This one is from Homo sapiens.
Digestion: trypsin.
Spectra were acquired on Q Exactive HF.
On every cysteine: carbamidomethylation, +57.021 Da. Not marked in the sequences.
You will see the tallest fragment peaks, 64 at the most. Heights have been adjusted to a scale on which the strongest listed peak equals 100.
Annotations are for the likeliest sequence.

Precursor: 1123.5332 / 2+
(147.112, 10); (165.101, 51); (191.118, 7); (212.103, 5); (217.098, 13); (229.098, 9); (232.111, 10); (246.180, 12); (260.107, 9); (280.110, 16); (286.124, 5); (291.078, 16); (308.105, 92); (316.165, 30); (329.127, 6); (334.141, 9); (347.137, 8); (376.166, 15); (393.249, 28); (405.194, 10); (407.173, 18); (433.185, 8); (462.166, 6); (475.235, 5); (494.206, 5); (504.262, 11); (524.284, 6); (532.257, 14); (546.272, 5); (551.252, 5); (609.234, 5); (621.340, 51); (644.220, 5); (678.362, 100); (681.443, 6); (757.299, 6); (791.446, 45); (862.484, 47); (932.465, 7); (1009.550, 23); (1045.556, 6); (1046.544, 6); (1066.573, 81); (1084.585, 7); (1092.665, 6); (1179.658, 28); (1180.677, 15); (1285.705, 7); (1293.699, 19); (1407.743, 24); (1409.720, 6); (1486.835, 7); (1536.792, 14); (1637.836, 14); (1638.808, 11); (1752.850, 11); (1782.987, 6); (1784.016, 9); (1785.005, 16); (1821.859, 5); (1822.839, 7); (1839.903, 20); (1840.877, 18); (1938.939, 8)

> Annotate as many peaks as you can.
147.112 = y1, 229.098 = internal PM, 232.111 = internal CV-28, 246.180 = y2, 260.107 = internal CV, 280.110 = a2, 308.105 = b2, 329.127 = internal CVS-18, 347.137 = internal CVS, 376.166 = internal PMF, 393.249 = y3, 407.173 = b3, 462.166 = internal CVSD, 475.235 = internal PMFV, 494.206 = b4, 524.284 = y4, 609.234 = b5, 621.340 = y5, 678.362 = y6, 791.446 = y7, 862.484 = y8, 1009.550 = y9, 1066.573 = y10, 1179.658 = y11, 1293.699 = y12, 1407.743 = y13, 1536.792 = y14, 1637.836 = y15, 1752.850 = y16, 1839.903 = y17

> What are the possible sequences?
FCVSDTENNLGFALGPMFVK, probability 99%